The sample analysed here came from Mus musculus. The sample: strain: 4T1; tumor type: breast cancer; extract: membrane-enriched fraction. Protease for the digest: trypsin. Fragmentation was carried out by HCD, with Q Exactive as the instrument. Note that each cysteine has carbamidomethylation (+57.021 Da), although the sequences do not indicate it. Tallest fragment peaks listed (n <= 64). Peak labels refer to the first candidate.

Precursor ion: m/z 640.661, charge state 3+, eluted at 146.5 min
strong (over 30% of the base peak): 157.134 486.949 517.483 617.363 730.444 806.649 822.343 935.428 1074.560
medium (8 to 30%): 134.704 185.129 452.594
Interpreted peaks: 157.13 is a2 | 185.13 is b2 | 822.34 is y7 | 935.43 is y8
Call: AIVDCIISIIEENSESK
Est. probability: 0.60